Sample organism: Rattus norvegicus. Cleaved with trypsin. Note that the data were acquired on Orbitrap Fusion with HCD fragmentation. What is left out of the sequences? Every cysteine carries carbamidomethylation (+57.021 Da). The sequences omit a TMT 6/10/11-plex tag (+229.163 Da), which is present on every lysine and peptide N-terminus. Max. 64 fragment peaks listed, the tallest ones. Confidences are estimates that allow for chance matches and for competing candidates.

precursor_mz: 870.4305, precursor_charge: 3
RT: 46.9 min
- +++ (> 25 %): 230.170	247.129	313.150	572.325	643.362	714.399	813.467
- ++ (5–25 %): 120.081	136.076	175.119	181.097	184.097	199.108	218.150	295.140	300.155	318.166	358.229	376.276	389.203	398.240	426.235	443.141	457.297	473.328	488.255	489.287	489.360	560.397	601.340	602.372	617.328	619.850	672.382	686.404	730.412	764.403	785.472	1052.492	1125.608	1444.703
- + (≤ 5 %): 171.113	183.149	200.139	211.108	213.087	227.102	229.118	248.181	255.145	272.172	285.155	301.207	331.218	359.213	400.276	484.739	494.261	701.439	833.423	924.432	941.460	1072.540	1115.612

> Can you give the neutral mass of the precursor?
In daltons, 2608.270, from (m/z − 1.00728) × 3.

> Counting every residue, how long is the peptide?
The peptide has 21 residues.

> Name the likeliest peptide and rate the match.
EEIYCQLPSSTGVEDFGPVPR
Match confidence: secure, 99%

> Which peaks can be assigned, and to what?
175.119 y1, 272.172 y2, 672.382 y6, 1072.540 y10, 1444.703 y14, 359.213 b1, 488.255 b2, 601.340 b3, 764.403 b4, 924.432 b5, 1052.492 b6, 255.145 y2-NH3, 331.218 a1, 120.081 imm(F), 136.076 imm(Y), 230.170 whole tag

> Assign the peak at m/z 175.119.
The peak at m/z 175.119 belongs to y1, i.e. the last residue (R), charge 1+.

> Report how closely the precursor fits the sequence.
The theoretical value, m/z 870.4300, yields a relative error of +0.6 ppm.

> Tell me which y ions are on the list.
y1, y2, y6, y10 and y14.